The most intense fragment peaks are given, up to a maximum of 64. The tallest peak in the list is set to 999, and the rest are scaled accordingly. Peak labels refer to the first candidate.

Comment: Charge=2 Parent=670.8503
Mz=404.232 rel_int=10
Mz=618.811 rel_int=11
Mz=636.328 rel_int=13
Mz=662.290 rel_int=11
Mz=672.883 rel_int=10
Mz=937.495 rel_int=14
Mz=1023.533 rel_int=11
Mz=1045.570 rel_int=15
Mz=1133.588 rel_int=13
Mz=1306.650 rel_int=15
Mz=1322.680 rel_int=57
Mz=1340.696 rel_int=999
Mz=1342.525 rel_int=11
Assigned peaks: 404.232 = y3 +AWK; 1045.570 = y8; 1340.696 = p
Best hit: AHSK(+86.04)AQIDAWK
Assignment confidence: speculative, 35%
Other candidates: n/a
Neutral mass: 1339.686 Da

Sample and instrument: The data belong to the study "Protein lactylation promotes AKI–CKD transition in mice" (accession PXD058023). The sample derives from Mus musculus. Recorded for this sample: material: kidney. Protease: trypsin. Spectrometer: timsTOF Pro. Where isotope peaks gave a fragment's charge, it was converted to its singly charged m/z.